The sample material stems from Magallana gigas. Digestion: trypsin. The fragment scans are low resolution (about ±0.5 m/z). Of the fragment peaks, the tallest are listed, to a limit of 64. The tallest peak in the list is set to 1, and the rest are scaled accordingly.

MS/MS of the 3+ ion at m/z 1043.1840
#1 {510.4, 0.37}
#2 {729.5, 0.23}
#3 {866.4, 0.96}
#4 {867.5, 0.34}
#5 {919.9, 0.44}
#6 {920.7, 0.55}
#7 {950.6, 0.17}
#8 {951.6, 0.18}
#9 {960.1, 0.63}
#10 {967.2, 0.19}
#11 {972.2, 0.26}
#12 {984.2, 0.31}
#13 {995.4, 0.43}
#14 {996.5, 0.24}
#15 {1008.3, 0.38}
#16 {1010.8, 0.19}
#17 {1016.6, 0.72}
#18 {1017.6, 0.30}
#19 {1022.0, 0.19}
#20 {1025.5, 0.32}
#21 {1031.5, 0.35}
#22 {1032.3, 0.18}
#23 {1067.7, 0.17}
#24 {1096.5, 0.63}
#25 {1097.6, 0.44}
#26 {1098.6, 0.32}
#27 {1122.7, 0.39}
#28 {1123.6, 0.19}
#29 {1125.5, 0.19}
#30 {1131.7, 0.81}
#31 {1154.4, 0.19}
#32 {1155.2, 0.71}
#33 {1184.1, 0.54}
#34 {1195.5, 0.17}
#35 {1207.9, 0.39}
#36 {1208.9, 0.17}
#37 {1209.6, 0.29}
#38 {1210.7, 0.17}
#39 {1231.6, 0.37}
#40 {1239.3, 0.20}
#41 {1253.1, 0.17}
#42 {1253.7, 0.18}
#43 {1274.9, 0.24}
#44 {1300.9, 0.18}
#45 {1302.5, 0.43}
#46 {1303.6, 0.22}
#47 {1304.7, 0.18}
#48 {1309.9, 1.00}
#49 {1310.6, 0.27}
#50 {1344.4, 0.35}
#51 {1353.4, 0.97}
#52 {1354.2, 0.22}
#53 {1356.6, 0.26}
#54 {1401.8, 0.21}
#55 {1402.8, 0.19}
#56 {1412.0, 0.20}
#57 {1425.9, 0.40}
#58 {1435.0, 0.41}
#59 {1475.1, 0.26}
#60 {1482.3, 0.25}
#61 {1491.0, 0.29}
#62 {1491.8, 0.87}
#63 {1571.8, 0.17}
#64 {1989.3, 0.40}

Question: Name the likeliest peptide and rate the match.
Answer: HMITGDAEDILNFVSQFLTEDQLSYLK
Confidence: almost certain, 99%
Other possibilities: none

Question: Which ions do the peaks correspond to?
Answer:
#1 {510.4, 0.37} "y4"
#2 {729.5, 0.23} "b13++"
#3 {866.4, 0.96} "y7"
#4 {867.5, 0.34} "y7 isotope"
#5 {919.9, 0.44} "?"
#6 {920.7, 0.55} "?"
#7 {950.6, 0.17} "?"
#8 {951.6, 0.18} "?"
#9 {960.1, 0.63} "b17++"
#10 {967.2, 0.19} "?"
#11 {972.2, 0.26} "?"
#12 {984.2, 0.31} "?"
#13 {995.4, 0.43} "y8"
#14 {996.5, 0.24} "y8 isotope"
#15 {1008.3, 0.38} "?"
#16 {1010.8, 0.19} "?"
#17 {1016.6, 0.72} "b18++"
#18 {1017.6, 0.30} "?"
#19 {1022.0, 0.19} "?"
#20 {1025.5, 0.32} "?"
#21 {1031.5, 0.35} "?"
#22 {1032.3, 0.18} "?"
#23 {1067.7, 0.17} "?"
#24 {1096.5, 0.63} "y9"
#25 {1097.6, 0.44} "y9 isotope"
#26 {1098.6, 0.32} "?"
#27 {1122.7, 0.39} "b20-H2O++"
#28 {1123.6, 0.19} "?"
#29 {1125.5, 0.19} "?"
#30 {1131.7, 0.81} "b20++"
#31 {1154.4, 0.19} "?"
#32 {1155.2, 0.71} "?"
#33 {1184.1, 0.54} "?"
#34 {1195.5, 0.17} "?"
#35 {1207.9, 0.39} "?"
#36 {1208.9, 0.17} "?"
#37 {1209.6, 0.29} "y10"
#38 {1210.7, 0.17} "y10 isotope"
#39 {1231.6, 0.37} "?"
#40 {1239.3, 0.20} "?"
#41 {1253.1, 0.17} "b22++"
#42 {1253.7, 0.18} "?"
#43 {1274.9, 0.24} "?"
#44 {1300.9, 0.18} "b23-H2O++ or b23-NH3++"
#45 {1302.5, 0.43} "?"
#46 {1303.6, 0.22} "?"
#47 {1304.7, 0.18} "?"
#48 {1309.9, 1.00} "b23++"
#49 {1310.6, 0.27} "b12"
#50 {1344.4, 0.35} "?"
#51 {1353.4, 0.97} "b24++"
#52 {1354.2, 0.22} "?"
#53 {1356.6, 0.26} "y11"
#54 {1401.8, 0.21} "?"
#55 {1402.8, 0.19} "?"
#56 {1412.0, 0.20} "?"
#57 {1425.9, 0.40} "b25-H2O++"
#58 {1435.0, 0.41} "b25++"
#59 {1475.1, 0.26} "?"
#60 {1482.3, 0.25} "b26-H2O++"
#61 {1491.0, 0.29} "b26++"
#62 {1491.8, 0.87} "?"
#63 {1571.8, 0.17} "y13"
#64 {1989.3, 0.40} "?"

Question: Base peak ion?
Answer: It is b23++ at m/z 1309.9: the first 23 residues (HMITGDAEDILNFVSQFLTEDQL), charge 2+.